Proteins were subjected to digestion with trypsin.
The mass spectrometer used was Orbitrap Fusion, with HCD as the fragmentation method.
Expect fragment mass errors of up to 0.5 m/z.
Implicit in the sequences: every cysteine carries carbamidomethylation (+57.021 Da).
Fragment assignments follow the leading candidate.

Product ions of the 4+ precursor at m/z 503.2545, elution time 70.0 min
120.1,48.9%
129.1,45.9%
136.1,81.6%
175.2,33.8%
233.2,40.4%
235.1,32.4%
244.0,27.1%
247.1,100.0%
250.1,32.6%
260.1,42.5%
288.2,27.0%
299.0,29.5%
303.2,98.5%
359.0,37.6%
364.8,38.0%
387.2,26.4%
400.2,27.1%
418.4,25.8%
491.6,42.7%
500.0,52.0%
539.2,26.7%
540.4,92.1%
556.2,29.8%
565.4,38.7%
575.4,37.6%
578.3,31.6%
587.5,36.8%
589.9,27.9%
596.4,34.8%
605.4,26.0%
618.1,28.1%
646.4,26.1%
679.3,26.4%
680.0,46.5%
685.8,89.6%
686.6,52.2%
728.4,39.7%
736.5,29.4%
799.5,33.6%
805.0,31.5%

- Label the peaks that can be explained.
  175.2 (y1), 303.2 (y2), 418.4 (y3), 565.4 (y4), 728.4 (y5), 799.5 (y6), 679.3 (y11^2+), 250.1 (a2), 400.2 (y6^2+ or y3-H2O), 540.4 (b4 or y13^3+), 120.1 (immonium F), 136.1 (immonium Y)

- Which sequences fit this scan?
  NYDFITKDTLAYFDKR, probability 0.99

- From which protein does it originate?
  Pyrroloquinoline-quinone synthase (pqqCD, A0A2N9ATT5), residues 175 to 190 (shared; other genes: 1).